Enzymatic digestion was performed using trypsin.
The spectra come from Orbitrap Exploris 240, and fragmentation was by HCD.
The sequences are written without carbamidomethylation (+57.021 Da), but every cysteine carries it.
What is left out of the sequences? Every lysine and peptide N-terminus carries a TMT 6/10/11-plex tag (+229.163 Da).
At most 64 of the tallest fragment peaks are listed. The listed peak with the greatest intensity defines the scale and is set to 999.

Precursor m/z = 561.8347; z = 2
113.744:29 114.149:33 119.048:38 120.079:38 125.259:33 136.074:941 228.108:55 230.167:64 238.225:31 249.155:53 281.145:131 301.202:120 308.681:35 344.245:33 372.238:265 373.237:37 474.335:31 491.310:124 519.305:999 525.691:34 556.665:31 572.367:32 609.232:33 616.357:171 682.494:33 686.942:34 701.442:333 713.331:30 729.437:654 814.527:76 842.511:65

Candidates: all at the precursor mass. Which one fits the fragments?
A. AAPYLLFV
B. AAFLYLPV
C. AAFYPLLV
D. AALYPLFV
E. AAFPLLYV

E

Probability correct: 99%
Explained peaks:
Imm-F 120.079
Imm-Y 136.074
whole tag 230.167
y2 281.145
b1 301.202
a2 344.245
b2 372.238
a3 491.310
b3 519.305
b4 616.357
a5 701.442
b5 729.437